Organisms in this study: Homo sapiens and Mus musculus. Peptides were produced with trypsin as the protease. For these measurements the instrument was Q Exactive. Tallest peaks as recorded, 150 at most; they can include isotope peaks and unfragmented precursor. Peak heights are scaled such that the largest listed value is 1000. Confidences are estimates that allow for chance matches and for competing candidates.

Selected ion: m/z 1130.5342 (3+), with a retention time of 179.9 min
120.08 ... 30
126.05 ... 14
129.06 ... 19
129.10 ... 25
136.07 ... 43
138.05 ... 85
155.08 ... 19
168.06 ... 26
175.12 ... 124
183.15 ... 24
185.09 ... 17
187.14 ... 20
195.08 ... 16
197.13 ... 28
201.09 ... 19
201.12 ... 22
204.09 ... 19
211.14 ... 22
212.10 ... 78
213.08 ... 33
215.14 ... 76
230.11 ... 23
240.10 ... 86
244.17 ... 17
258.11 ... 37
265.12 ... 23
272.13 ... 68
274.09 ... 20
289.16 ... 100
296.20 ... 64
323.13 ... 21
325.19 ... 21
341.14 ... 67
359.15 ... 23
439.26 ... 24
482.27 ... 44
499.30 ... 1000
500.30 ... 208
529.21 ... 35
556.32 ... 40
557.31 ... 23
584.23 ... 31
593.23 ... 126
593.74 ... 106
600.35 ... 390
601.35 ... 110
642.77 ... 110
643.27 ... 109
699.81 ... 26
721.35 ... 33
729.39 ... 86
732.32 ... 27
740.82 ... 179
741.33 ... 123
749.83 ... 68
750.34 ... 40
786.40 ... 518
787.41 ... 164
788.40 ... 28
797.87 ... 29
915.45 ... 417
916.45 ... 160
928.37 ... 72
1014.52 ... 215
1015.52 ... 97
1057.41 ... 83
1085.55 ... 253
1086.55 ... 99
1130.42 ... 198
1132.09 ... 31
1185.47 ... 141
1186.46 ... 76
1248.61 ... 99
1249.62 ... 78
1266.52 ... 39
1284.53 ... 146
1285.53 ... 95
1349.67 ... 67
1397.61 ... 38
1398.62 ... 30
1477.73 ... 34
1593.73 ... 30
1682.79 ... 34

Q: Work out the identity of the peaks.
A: y1 +R 175.12, y2 +N 289.16, y4 +PI 499.30, y5 +T 600.35, y6 +E 729.39, y7 +G 786.40, y8 +E 915.45, y9 +V 1014.52, y10 +A 1085.55, y11 +Y 1248.61, y12 +T 1349.67, y13 +Q 1477.73, b7 928.37, b8 +E 1057.41, b8++ 529.21, b9 +Q 1185.47, b9++ 593.23, b10 +V 1284.53, b10++ 642.77, b11 +L 1397.61, b12++ +T 749.83, b14 +LA 1682.79, y2-NH3 272.13, y4-NH3 482.27, b9-H2O++ 584.23, b10-H2O 1266.52, b12-H2O++ 740.82, b13-H2O 1593.73, b13-NH3++ 797.87, a2 215.14, int PI-CO 183.15, int PI 211.14, int QT-H2O 212.10, int QT 230.11, int EQ-H2O 240.10, int EQ 258.11, int TY 265.12, int PIN 325.19, int TEQ-H2O 341.14, int TEQ 359.15, imm. Y 136.07, y4 isotope 500.30, b9++ isotope 593.74, y5 isotope 601.35, b10++ isotope 643.27, b12-H2O++ isotope 741.33, b12++ isotope 750.34, y7 isotope 787.41, y8 isotope 916.45, y9 isotope 1015.52, y10 isotope 1086.55, b10 isotope 1285.53

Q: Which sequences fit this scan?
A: EIVHC[+57.0215]C[+57.0215]EEQVLTLATEQTYAVEGETPINR, probability 99%